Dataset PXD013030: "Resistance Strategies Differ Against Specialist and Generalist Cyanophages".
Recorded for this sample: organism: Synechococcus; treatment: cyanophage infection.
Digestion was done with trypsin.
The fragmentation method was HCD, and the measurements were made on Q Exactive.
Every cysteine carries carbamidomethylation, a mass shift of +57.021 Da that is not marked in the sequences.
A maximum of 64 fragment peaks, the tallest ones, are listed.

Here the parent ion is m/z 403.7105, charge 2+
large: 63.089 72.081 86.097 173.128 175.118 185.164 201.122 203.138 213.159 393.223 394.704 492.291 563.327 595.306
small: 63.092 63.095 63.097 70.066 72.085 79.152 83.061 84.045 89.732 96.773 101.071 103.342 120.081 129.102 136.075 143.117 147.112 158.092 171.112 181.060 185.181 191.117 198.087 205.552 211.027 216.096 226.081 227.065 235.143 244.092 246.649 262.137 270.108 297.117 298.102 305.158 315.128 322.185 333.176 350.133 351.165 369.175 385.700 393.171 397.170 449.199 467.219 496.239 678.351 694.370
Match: QDAVAFR (0.99)
Modifications: none
Monoisotopic mass: 805.4083 Da
Share of listed intensity explained: 46%
Bonds covered: 6 of 6
Precursor neutral mass: 805.406 Da
Order taken from the database: none
Matched peaks: 72.081 (V immonium), 84.045 (Q-17 immonium), 101.071 (a1), 120.081 (F immonium), 143.117 (AV-28 internal), 158.092 (y1-17), 171.112 (AV internal), 175.118 (y1), 216.096 (a2), 226.081 (b2-18), 227.065 (b2-17), 244.092 (b2), 246.649 (y4^2), 297.117 (b3-18), 298.102 (b3-17), 305.158 (y2-17), 315.128 (b3), 322.185 (y2), 393.223 (y3), 394.704 (p-18^2), 397.170 (b4-17), 467.219 (b5-18), 492.291 (y4), 563.327 (y5), 678.351 (y6)